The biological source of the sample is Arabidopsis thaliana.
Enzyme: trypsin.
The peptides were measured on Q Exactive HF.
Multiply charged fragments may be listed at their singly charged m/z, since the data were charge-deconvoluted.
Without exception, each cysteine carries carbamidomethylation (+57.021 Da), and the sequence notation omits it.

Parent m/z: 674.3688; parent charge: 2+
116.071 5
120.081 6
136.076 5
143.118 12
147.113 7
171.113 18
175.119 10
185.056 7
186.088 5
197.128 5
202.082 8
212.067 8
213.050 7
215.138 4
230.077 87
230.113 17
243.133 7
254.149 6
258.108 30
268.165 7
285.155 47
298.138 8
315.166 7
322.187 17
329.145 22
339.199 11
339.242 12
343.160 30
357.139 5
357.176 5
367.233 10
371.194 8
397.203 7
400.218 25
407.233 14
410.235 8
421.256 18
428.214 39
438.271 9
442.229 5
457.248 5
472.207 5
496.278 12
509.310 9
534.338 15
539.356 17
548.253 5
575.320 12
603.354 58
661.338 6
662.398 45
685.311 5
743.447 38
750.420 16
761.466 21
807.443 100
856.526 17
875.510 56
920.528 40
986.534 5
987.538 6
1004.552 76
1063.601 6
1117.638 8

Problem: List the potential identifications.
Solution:
- VANE[Methyl]IGFPVM[Oxidation]IK, 90%

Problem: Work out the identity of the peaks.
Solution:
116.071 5 none
120.081 6 imm(F)
136.076 5 none
143.118 12 a(2)
147.113 7 y(1)
171.113 18 b(2)
175.119 10 none
185.056 7 none
186.088 5 none
197.128 5 none
202.082 8 none
212.067 8 none
213.050 7 none
215.138 4 none
230.077 87 none
230.113 17 none
243.133 7 none
254.149 6 none
258.108 30 none
268.165 7 none
285.155 47 b(3)
298.138 8 none
315.166 7 none
322.187 17 none
329.145 22 internal ANE[Methyl]
339.199 11 none
339.242 12 none
343.160 30 none
357.139 5 none
357.176 5 none
367.233 10 none
371.194 8 internal NE[Methyl]I
397.203 7 none
400.218 25 a(4)
407.233 14 y(3)
410.235 8 none
421.256 18 none
428.214 39 b(4)
438.271 9 none
442.229 5 internal ANE[Methyl]I
457.248 5 internal PVM[Oxidation]I
472.207 5 none
496.278 12 none
509.310 9 none
534.338 15 none
539.356 17 y(5)-CH4SO
548.253 5 none
575.320 12 none
603.354 58 y(5)
661.338 6 none
662.398 45 none
685.311 5 none
743.447 38 y(7)-CH4SO
750.420 16 y(6)
761.466 21 none
807.443 100 y(7)
856.526 17 y(8)-CH4SO
875.510 56 none
920.528 40 y(8)
986.534 5 none
987.538 6 none
1004.552 76 none
1063.601 6 none
1117.638 8 none

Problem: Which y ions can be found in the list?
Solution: y1, y3, y5, y6, y7 and y8.

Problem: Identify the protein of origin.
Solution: Biotin carboxylase, chloroplastic (CAC2, O04983), residues 219 to 230; it is shared, with other genes numbering 4.